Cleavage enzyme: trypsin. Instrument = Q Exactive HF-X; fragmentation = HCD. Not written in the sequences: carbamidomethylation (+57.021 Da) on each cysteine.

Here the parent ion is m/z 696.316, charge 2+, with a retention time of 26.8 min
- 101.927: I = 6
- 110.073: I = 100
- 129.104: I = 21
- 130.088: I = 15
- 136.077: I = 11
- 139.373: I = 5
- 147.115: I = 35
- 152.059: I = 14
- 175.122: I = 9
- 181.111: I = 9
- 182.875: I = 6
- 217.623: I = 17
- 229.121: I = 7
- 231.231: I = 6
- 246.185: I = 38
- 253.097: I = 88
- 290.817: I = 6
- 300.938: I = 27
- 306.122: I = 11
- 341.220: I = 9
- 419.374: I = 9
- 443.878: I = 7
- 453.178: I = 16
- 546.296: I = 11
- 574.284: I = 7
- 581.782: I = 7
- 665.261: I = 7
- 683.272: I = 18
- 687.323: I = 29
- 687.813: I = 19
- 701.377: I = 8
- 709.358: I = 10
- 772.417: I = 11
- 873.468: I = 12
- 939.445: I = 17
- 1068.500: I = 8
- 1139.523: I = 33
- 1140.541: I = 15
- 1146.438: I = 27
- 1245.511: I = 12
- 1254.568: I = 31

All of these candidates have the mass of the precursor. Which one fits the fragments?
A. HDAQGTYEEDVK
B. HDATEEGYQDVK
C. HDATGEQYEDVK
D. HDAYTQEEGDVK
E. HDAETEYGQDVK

Candidate E.

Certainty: very high, 99%
What each peak is:
- immonium H, 110.073
- b2, 253.097
- y2, 246.185
- y1, 147.115
- y10, 1139.523
- y11, 1254.568
- b10, 1146.438
- y1-H2O, 129.104
- b6, 683.272
- y8, 939.445
- b4, 453.178
- y1-NH3, 130.088
- b11, 1245.511
- immonium Y, 136.077
- b3-H2O, 306.122
- y5, 546.296
- y6, 709.358
- y9, 1068.500
- b6-H2O, 665.261